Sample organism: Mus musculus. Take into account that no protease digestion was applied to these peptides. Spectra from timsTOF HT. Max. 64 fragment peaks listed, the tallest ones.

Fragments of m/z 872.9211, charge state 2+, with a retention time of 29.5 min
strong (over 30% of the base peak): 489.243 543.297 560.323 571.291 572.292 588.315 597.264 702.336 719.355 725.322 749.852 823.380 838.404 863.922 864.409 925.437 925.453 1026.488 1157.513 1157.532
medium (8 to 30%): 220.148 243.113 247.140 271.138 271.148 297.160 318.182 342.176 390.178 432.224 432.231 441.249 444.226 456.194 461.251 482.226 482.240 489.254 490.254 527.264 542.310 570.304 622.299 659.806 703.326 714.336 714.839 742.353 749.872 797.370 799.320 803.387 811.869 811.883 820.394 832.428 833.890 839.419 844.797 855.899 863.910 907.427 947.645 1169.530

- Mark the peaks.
  1157.532 → y10+
864.409 → parent-NH3++
588.315 → b6+
597.264 → y5+
560.323 → a6+
725.322 → y6+
749.852 → y14++
925.437 → y8+
1026.488 → y9+
571.291 → b6-NH3+
823.380 → y15++
838.404 → y7+
702.336 → b7-NH3+
489.243 → b5+
719.355 → b7+
318.182 → b3+
482.240 → y4+
461.251 → a5+
247.140 → b2+
803.387 → b8-NH3+
271.138 → int NGV
820.394 → b8+
390.178 → int FANG
714.839 → y13++ isotope
432.224 → b4+
570.304 → b6-H2O+
863.910 → parent-H2O++
907.427 → b9+
342.176 → int ANGV
714.336 → y13++
811.883 → b15-NH3++

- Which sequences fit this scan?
  VFANGVMTSIQDRYGS 0.99

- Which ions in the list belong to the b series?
  b2, b3, b4, b5, b6, b7, b8 and b9.

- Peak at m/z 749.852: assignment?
  m/z: 749.852 | Ion: y14++ | Description: the last 14 residues (ANGVMTSIQDRYGS), charge 2+

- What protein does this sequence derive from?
  ADP-ribosylation factor GTPase-activating protein 3 (Arfgap3, Q9D8S3), residues 508 to 523.